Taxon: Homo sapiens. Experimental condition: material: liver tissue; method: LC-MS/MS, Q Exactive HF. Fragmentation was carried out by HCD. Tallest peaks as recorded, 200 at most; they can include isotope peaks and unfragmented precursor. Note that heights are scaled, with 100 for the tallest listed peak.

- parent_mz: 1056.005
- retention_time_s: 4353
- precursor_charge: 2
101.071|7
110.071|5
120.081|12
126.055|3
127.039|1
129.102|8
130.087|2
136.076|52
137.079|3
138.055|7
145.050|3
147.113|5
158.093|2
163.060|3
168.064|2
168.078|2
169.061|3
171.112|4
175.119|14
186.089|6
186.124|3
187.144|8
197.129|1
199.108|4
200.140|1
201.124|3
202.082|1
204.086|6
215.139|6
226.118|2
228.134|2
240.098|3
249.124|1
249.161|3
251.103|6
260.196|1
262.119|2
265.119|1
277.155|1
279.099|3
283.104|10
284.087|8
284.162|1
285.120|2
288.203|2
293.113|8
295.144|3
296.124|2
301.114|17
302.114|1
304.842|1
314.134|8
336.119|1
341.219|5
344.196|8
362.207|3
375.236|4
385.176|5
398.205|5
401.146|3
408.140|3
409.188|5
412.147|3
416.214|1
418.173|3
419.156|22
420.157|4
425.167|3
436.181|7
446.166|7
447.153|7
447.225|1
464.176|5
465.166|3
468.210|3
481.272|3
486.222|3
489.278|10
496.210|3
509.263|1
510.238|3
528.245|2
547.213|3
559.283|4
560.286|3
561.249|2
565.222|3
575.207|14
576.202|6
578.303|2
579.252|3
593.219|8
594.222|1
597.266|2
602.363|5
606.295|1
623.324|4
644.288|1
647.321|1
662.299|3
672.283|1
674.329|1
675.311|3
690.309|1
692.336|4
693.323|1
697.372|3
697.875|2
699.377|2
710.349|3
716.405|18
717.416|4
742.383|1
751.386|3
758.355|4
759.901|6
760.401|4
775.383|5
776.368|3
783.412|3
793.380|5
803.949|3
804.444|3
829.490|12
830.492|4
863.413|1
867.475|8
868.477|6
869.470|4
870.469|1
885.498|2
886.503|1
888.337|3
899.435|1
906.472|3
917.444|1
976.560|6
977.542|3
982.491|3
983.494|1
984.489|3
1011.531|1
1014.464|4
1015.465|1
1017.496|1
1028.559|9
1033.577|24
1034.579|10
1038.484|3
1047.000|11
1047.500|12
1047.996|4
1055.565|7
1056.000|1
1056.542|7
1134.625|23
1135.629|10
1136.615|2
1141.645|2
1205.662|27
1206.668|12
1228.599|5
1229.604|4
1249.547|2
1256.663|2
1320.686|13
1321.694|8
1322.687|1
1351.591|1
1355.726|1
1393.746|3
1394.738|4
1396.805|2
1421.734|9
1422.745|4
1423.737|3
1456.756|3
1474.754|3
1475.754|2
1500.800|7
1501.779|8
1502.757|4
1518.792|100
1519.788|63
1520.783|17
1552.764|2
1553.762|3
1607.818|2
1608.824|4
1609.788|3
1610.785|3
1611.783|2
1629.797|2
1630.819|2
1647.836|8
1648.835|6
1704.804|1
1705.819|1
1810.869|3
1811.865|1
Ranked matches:
1. QGDYEPTDATGFININSLR (high, 99%)
Modified residues: none | Formula: C91H139N25O33 | Monoisotopic mass: 2109.9967 Da | Share of listed intensity explained: 63% | Protein: Argininosuccinate synthase (ASS1, P00966) | Residues: 380-398 | Taxon: Homo sapiens | Measured neutral mass: 2109.995 Da | Order taken from the database: Q1-G2
Matched peaks: 101.071 [a1], 120.081 [immonium F], 136.076 [immonium Y], 137.079 [immonium Y iso1], 158.093 [a2], 168.078 [b2-H2O], 169.061 [b2-NH3], 171.112 [int(PT-CO)], 175.119 [y1], 186.089 [b2], 199.108 [int(PT)], 200.140 [int(IN-CO)], 201.124 [int(SL)], 202.082 [int(NS)], 228.134 [int(IN)], 251.103 [int(DY-CO)], 265.119 [int(YE-CO)], 279.099 [int(DY)], 283.104 [b3-H2O], 284.087 [b3-NH3], 288.203 [y2], 293.113 [int(YE)], 296.124 [int(PTD-H2O)], 301.114 [b3], 302.114 [b3 iso1], 314.134 [int(PTD)], 336.119 [int(GDY)], 341.219 [int(INI)], 375.236 [y3], 408.140 [int(DYE)], 436.181 [a4], 446.166 [b4-H2O], 447.153 [b4-NH3], 464.176 [b4], 486.222 [int(PTDAT)], 489.278 [y4], 565.222 [a5], 575.207 [b5-H2O], 593.219 [b5], 594.222 [b5 iso1], 602.363 [y5], 699.377 [y6-NH3], 716.405 [y6], 751.386 [y14-NH3++], 759.901 [y14++], 760.401 [y14++ iso1], 829.490 [y7], 830.492 [y7 iso1], 888.337 [b8-H2O], 976.560 [y8], 1033.577 [y9], 1034.579 [y9 iso1], 1047.000 [precursor-H2O++], 1047.500 [precursor-H2O++ iso1], 1047.996 [precursor-H2O++ iso2], 1056.000 [precursor++], 1134.625 [y10], 1135.629 [y10 iso1], 1205.662 [y11], 1206.668 [y11 iso1], 1320.686 [y12], 1321.694 [y12 iso1], 1322.687 [y12 iso2], 1421.734 [y13], 1422.745 [y13 iso1], 1423.737 [y13 iso2], 1501.779 [y14-NH3], 1518.792 [y14], 1519.788 [y14 iso1], 1520.783 [y14 iso2], 1647.836 [y15], 1648.835 [y15 iso1]